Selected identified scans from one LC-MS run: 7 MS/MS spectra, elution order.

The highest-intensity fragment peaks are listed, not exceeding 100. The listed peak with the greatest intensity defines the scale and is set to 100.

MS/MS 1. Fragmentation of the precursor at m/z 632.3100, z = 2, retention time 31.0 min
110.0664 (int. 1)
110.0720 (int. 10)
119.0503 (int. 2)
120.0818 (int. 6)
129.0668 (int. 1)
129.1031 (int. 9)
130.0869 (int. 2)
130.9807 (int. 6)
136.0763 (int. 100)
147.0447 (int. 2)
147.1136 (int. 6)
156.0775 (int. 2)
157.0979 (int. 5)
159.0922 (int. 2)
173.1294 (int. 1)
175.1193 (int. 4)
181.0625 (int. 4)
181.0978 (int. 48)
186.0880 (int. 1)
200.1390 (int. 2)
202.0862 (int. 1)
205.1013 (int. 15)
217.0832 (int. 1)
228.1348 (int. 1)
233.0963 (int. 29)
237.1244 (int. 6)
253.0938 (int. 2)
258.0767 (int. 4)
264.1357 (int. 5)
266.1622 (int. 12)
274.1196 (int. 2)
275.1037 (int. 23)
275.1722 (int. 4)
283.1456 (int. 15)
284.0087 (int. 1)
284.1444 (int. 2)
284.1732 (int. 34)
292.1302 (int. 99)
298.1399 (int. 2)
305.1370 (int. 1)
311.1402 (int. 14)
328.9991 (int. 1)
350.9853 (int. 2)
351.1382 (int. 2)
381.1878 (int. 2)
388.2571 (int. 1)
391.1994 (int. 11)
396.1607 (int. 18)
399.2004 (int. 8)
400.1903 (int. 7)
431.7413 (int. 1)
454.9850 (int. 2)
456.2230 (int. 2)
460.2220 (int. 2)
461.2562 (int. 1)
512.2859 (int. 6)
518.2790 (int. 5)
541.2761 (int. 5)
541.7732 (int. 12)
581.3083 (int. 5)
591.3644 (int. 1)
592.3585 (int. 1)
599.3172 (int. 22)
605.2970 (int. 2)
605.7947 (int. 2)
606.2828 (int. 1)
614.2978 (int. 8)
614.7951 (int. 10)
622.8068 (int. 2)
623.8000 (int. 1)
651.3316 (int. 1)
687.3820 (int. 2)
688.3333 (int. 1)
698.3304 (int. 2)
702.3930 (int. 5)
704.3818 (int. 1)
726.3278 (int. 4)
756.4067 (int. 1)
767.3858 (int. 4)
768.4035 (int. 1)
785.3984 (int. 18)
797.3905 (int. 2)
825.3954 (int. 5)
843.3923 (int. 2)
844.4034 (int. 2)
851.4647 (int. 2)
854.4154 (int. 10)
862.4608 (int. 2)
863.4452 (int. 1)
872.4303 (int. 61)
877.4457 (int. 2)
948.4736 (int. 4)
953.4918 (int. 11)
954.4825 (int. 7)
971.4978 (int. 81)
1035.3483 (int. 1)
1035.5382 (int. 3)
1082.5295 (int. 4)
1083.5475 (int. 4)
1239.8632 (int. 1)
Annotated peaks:
- 147.11: y1
- 284.17: y2
- 399.20: y3
- 512.29: y4
- 599.32: y5
- 785.40: y6
- 872.43: y7
- 971.50: y8
- 292.13: b2
- 391.20: b3
- 129.10: y1-H2O
- 130.09: y1-NH3
- 266.16: y2-H2O
- 381.19: y3-H2O
- 581.31: y5-H2O
- 767.39: y6-H2O
- 854.42: y7-H2O
- 953.49: y8-H2O
- 1082.53: y9-NH3
- 541.28: y9-H2O^2
- 541.77: y9-NH3^2
- 274.12: b2-H2O
- 275.10: b2-NH3
- 460.22: b4-H2O
- 264.14: a2
- 622.81: p-H2O^2
- 200.14: internal QV-CO
- 228.13: internal QV
- 253.09: internal DH
- 110.07: immonium H
- 136.08: immonium Y
- 159.09: immonium W
Candidates, best first:
#1 YQVSWSLDHK isolated at M+1, 0.90

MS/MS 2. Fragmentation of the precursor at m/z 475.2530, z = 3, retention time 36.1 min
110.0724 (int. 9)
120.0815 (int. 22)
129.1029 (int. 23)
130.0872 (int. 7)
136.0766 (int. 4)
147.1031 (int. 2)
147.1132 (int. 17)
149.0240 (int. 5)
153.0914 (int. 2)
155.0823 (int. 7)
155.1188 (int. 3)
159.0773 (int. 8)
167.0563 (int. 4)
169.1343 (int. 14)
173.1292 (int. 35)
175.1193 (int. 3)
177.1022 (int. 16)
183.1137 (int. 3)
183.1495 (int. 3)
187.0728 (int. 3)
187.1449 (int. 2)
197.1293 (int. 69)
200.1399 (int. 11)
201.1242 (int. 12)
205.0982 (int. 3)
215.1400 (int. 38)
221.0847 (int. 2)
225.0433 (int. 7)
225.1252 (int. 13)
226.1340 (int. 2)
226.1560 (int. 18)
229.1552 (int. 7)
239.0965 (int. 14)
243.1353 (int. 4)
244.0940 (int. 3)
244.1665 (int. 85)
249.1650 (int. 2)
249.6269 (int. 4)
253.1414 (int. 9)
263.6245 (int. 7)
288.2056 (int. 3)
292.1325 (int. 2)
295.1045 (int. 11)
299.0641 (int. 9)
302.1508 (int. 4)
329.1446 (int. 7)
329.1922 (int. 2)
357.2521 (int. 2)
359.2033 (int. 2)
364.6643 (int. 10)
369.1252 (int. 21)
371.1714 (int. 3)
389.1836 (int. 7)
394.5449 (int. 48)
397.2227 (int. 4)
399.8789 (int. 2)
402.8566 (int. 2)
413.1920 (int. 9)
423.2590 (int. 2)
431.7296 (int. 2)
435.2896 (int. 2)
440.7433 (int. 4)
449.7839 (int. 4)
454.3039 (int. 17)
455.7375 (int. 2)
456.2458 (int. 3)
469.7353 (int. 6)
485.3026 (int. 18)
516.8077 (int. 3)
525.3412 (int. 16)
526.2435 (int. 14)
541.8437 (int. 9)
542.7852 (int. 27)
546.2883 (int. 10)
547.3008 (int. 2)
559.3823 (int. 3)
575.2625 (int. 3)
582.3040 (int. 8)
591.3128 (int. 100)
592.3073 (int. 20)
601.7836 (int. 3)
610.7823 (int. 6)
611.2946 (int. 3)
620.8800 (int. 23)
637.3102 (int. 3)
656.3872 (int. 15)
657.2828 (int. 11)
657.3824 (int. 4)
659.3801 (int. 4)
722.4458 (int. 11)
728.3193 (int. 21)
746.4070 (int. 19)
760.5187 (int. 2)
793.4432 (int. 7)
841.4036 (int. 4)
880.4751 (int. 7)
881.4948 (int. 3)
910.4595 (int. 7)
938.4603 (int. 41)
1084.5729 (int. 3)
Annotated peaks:
- 147.11: y1
- 244.17: y2
- 357.25: y3
- 454.30: y4
- 525.34: y5
- 656.39: y6
- 793.44: y7
- 397.22: y7^2
- 880.48: y8
- 440.74: y8^2
- 1084.57: y10
- 542.79: y10^2
- 591.31: y11^2
- 394.54: y11^3
- 243.14: b2
- 129.10: y1-H2O
- 130.09: y1-NH3
- 226.16: y2-H2O
- 582.30: y11-H2O^2
- 225.13: b2-H2O
- 215.14: a2
- 292.13: internal GFS
- 302.15: internal PGF
- 389.18: internal PGFS
- 526.24: internal PGFSH
- 657.28: internal PGFSHM
- 110.07: immonium H
- 120.08: immonium F
Candidates, best first:
#1 [Acetyl]-SLPGFSHMAPLPK, 0.99

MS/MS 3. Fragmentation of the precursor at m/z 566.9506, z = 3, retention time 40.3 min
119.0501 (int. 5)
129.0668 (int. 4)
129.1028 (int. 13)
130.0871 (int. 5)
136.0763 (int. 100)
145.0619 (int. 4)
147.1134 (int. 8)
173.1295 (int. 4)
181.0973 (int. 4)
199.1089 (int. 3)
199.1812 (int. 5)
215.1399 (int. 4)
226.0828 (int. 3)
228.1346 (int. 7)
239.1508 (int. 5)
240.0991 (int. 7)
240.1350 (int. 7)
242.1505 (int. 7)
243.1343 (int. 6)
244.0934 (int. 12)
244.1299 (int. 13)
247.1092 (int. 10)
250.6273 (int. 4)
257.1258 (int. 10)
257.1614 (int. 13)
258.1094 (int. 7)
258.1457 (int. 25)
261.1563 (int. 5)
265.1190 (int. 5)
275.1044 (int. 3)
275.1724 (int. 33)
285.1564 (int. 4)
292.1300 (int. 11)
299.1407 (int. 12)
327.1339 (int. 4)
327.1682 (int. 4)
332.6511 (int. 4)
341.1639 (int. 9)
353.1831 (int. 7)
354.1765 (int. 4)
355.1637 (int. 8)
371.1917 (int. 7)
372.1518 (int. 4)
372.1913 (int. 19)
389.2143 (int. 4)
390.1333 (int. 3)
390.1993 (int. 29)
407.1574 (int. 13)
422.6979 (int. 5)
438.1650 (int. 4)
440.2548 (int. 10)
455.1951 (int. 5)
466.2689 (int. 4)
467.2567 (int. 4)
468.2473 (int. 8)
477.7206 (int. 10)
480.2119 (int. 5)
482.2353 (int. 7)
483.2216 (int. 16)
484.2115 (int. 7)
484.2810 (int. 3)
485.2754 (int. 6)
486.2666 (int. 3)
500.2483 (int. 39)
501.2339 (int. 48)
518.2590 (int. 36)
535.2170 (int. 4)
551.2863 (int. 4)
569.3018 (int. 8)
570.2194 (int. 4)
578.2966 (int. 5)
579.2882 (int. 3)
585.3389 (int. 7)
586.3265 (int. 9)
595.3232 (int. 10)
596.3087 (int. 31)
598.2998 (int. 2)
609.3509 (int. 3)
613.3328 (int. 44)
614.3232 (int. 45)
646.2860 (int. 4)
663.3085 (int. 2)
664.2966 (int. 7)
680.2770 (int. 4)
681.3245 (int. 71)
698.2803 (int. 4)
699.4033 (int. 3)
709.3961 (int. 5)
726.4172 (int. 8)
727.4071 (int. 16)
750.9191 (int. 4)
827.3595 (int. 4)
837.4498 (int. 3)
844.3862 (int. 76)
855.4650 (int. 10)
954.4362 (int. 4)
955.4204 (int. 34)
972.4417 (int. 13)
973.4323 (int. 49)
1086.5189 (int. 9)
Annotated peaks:
- 147.11: y1
- 275.17: y2
- 390.20: y3
- 518.26: y4
- 681.32: y5
- 341.16: y5^2
- 844.39: y6
- 422.70: y6^2
- 973.43: y7
- 1086.52: y8
- 145.06: b2
- 244.13: b3
- 372.19: b4
- 500.25: b5
- 613.33: b6
- 726.42: b7
- 855.47: b8
- 129.10: y1-H2O
- 130.09: y1-NH3
- 257.16: y2-H2O
- 258.15: y2-NH3
- 501.23: y4-NH3
- 250.63: y4-H2O^2
- 663.31: y5-H2O
- 664.30: y5-NH3
- 332.65: y5-NH3^2
- 827.36: y6-NH3
- 955.42: y7-H2O
- 354.18: b4-H2O
- 355.16: b4-NH3
- 482.24: b5-H2O
- 483.22: b5-NH3
- 595.32: b6-H2O
- 596.31: b6-NH3
- 709.40: b7-NH3
- 837.45: b8-H2O
- 585.34: a6
- 215.14: internal IQ[Deamidated]-CO
- 228.13: internal VQ
- 242.15: internal QL
- 243.13: internal IQ[Deamidated]
- 244.09: internal QD
- 257.13: internal QQ
- 285.16: internal GVQ
- 292.13: internal YQ
- 299.14: internal YY-CO
- 327.13: internal YY
- 372.15: internal QDQ
- 407.16: internal YQD
- 455.20: internal YYQ
- 484.28: internal QLIQ[Deamidated]
- 535.22: internal YQDQ
- 570.22: internal YYQD
- 136.08: immonium Y
Candidates, best first:
#1 SGVQQLIQ[Deamidated]YYQDQK, 0.98

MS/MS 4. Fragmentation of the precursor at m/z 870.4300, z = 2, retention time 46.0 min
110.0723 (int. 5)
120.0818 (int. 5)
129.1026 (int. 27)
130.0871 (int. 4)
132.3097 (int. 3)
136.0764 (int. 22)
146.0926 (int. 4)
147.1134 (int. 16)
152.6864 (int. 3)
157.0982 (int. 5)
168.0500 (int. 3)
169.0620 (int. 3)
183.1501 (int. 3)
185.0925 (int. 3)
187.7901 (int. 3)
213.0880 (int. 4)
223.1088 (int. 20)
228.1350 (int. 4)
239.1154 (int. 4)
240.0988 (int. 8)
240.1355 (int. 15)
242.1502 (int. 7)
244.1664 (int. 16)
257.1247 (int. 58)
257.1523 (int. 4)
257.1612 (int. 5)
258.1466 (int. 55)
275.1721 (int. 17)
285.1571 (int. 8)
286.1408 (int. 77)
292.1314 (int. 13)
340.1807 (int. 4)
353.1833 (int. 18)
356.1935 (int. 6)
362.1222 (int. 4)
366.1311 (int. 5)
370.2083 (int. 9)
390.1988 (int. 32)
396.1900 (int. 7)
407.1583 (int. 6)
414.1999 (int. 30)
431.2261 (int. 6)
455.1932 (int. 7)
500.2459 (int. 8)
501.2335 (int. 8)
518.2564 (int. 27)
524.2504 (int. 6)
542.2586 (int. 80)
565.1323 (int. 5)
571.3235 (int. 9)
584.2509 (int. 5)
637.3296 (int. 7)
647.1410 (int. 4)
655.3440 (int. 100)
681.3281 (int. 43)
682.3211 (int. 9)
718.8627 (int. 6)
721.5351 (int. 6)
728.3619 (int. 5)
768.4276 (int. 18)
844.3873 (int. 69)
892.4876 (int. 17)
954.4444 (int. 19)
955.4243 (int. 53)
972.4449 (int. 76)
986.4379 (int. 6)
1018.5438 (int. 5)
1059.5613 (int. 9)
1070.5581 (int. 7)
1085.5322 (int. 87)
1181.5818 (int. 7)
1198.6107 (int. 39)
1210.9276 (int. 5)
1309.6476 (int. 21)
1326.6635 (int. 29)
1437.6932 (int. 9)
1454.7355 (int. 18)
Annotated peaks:
- 147.11: y1
- 275.17: y2
- 390.20: y3
- 518.26: y4
- 681.33: y5
- 844.39: y6
- 972.44: y7
- 1085.53: y8
- 1198.61: y9
- 1326.66: y10
- 1454.74: y11
- 286.14: b3
- 414.20: b4
- 542.26: b5
- 655.34: b6
- 768.43: b7
- 129.10: y1-H2O
- 130.09: y1-NH3
- 257.16: y2-H2O
- 500.25: y4-H2O
- 501.23: y4-NH3
- 955.42: y7-NH3
- 1181.58: y9-NH3
- 1309.65: y10-NH3
- 1437.69: y11-NH3
- 718.86: y11-H2O^2
- 169.06: b2-H2O
- 396.19: b4-H2O
- 524.25: b5-H2O
- 637.33: b6-H2O
- 258.15: a3
- 157.10: internal GV
- 228.14: internal VQ
- 242.15: internal QL
- 257.12: internal QQ
- 285.16: internal GVQ
- 292.13: internal QY
- 356.19: internal VQQ
- 370.21: internal QQL
- 407.16: internal YQD
- 455.19: internal QYY
- 136.08: immonium Y
Candidates, best first:
#1 [Acetyl]-SGVQQLIQYYQDQK, 0.90

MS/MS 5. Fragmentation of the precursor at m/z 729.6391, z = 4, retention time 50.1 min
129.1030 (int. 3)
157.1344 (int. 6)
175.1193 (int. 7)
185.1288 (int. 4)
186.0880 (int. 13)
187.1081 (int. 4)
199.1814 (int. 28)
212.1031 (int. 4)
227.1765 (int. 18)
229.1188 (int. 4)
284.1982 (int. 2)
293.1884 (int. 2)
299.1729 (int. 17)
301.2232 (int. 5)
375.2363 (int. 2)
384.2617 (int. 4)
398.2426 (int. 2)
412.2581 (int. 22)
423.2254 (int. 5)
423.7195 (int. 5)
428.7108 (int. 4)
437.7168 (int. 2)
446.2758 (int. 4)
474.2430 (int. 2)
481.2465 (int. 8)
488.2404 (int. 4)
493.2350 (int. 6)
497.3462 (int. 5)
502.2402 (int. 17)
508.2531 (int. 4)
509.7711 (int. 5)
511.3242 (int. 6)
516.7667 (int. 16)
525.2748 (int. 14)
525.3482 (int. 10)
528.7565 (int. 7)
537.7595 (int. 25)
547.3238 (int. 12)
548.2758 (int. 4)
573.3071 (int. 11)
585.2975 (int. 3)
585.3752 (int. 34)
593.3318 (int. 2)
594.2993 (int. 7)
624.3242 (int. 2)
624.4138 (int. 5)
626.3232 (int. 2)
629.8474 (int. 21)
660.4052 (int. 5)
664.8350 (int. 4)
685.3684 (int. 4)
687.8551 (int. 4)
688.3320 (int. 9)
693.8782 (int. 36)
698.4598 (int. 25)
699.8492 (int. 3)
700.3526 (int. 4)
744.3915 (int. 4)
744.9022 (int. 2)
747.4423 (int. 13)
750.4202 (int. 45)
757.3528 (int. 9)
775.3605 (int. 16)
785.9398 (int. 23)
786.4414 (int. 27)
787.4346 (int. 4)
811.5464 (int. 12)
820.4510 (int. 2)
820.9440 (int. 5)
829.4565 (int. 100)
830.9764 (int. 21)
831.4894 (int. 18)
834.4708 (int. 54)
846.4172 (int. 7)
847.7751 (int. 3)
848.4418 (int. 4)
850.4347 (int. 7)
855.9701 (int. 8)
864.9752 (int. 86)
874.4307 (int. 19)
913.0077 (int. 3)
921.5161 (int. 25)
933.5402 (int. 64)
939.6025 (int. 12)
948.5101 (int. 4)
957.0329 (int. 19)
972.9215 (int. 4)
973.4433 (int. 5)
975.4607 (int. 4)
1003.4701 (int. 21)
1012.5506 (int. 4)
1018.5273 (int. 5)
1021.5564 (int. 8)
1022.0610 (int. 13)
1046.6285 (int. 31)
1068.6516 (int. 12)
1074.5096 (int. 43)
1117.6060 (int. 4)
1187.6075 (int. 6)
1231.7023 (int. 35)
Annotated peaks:
- 175.12: y1
- 548.28: y5
- 481.25: y8^2
- 516.77: y9^2
- 573.31: y10^2
- 629.85: y11^2
- 693.88: y12^2
- 750.42: y13^2
- 785.94: y14^2
- 829.46: y15^2
- 864.98: y16^2
- 921.52: y17^2
- 957.03: y18^2
- 1021.56: y19^2
- 688.33: b6
- 775.36: b7
- 874.43: b8
- 437.72: b8^2
- 1003.47: b9
- 502.24: b9^2
- 1074.51: b10
- 537.76: b10^2
- 594.30: b11^2
- 508.25: y9-NH3^2
- 685.37: y12-NH3^2
- 820.45: y15-H2O^2
- 820.94: y15-NH3^2
- 855.97: y16-H2O^2
- 913.01: y17-NH3^2
- 1012.55: y19-H2O^2
- 757.35: b7-H2O
- 428.71: b8-H2O^2
- 493.24: b9-H2O^2
- 528.76: b10-H2O^2
- 585.30: b11-H2O^2
- 699.85: b14-H2O^2
- 157.13: internal AL-CO
- 185.13: internal AL
- 187.11: internal VS
- 199.18: internal LL-CO
- 227.18: internal LL
- 229.12: internal VE
- 700.35: b14-H2O^2 M+1
- 786.44: y14^2 M+1
- 1022.06: y19^2 M+1
Candidates, best first:
#1 STERN[Deamidated]VSVEALASALQLLAREQQSTGR, 0.99

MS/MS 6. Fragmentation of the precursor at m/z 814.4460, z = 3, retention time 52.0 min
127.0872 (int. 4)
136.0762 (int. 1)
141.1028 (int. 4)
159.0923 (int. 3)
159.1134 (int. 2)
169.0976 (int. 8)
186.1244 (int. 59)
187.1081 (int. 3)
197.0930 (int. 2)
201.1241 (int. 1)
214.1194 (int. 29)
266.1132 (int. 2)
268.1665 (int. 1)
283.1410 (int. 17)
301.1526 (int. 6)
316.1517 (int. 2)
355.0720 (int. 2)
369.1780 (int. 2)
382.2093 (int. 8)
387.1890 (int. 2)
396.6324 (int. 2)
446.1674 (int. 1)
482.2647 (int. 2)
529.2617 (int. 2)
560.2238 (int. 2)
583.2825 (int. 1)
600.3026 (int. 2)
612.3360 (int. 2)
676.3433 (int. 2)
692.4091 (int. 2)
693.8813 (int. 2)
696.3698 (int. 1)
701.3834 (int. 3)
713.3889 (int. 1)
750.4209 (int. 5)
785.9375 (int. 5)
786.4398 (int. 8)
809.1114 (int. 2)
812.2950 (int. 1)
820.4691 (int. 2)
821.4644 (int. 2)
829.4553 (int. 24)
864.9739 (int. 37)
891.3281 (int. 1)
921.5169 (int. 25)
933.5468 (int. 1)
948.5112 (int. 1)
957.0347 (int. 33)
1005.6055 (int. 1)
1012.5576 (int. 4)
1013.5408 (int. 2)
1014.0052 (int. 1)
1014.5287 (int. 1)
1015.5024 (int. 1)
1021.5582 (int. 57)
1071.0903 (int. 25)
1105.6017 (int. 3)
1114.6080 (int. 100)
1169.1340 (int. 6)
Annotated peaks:
- 676.34: y6
- 693.88: y12^2
- 750.42: y13^2
- 785.94: y14^2
- 829.46: y15^2
- 864.97: y16^2
- 921.52: y17^2
- 957.03: y18^2
- 1021.56: y19^2
- 1071.09: y20^2
- 1114.61: y21^2
- 214.12: b2
- 301.15: b3
- 529.26: b5
- 600.30: b6
- 713.39: b7
- 1105.60: b21^2
- 1015.50: y9-NH3
- 1012.56: y19-H2O^2
- 197.09: b2-NH3
- 283.14: b3-H2O
- 382.21: b4-H2O
- 186.12: a2
- 159.11: internal VS-CO
- 169.10: internal VS-H2O
- 187.11: internal VS
- 316.15: internal SVE
- 387.19: internal SVEA
- 786.44: y14^2 M+1
Candidates, best first:
#1 NVSVEALASALQLLAREQQSTGR, 0.99

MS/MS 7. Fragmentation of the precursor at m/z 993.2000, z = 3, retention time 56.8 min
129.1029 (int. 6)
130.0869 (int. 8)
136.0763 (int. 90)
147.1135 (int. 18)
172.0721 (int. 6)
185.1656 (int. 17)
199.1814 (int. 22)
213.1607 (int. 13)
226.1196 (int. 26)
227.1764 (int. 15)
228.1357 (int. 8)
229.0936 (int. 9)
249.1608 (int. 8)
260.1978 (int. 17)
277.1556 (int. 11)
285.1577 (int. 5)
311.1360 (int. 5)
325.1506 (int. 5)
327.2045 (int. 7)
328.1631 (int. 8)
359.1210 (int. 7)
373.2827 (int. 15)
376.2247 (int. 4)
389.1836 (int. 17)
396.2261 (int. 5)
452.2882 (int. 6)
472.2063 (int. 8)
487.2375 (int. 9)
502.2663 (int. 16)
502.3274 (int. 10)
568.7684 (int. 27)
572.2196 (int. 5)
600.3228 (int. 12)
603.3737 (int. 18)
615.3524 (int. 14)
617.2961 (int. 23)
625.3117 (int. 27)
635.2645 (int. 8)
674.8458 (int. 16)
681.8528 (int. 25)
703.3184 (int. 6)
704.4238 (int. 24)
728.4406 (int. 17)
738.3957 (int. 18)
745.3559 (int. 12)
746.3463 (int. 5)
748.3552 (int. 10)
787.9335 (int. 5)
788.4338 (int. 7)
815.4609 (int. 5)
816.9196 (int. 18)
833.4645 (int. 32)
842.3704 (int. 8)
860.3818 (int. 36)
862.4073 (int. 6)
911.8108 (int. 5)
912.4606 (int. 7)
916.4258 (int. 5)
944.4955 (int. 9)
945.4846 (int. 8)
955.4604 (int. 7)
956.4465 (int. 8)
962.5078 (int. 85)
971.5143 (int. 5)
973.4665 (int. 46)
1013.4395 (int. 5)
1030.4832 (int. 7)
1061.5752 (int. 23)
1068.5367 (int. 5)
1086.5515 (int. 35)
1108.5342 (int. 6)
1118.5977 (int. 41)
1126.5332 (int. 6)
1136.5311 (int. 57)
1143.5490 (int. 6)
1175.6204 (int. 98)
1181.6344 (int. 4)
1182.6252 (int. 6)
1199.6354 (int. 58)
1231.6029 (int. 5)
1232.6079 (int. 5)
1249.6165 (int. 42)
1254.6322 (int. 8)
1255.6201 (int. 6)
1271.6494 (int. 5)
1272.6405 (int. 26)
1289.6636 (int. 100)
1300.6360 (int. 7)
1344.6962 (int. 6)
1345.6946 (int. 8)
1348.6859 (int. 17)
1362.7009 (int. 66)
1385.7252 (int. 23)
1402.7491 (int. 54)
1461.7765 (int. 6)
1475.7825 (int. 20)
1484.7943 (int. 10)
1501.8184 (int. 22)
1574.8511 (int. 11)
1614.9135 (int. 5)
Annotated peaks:
- 147.11: y1
- 260.20: y2
- 373.28: y3
- 502.33: y4
- 603.37: y5
- 704.42: y6
- 833.46: y7
- 962.51: y8
- 1061.58: y9
- 1118.60: y10
- 1175.62: y11
- 1289.66: y12
- 1402.75: y13
- 1501.82: y14
- 1614.91: y15
- 1181.63: y21^2
- 227.18: b2
- 452.29: b4
- 615.35: b5
- 728.44: b6
- 1086.55: b9
- 1199.64: b10
- 1362.70: b11
- 1475.78: b12
- 1574.85: b13
- 129.10: y1-H2O
- 130.09: y1-NH3
- 815.46: y7-H2O
- 944.50: y8-H2O
- 945.48: y8-NH3
- 1271.65: y12-H2O
- 1272.64: y12-NH3
- 1385.73: y13-NH3
- 1484.79: y14-NH3
- 1068.54: b9-H2O
- 1344.70: b11-H2O
- 199.18: a2
- 172.07: internal NG
- 185.17: internal IV-CO
- 213.16: internal IV
- 226.12: internal PQ
- 228.14: internal IN
- 229.09: internal NGG
- 249.16: internal YL-CO
- 277.16: internal YL
- 285.16: internal ING
- 327.20: internal VIN
- 328.16: internal NGGV
- 359.12: internal DQD
- 376.22: internal YIV
- 389.18: internal PQY
- 472.21: internal LDQD
- 502.27: internal LPQY
- 617.30: internal PQYLD
- 745.36: internal PQYLDQ
- 136.08: immonium Y
- 1345.69: b11-H2O M+1
Candidates, best first:
#1 LLPQYLDQDLYIVINGGVEETTELLK isolated at M+1, 0.90

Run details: Taxonomy: Homo sapiens. Proteolytic enzyme: trypsin. Peptide fragmentation: HCD.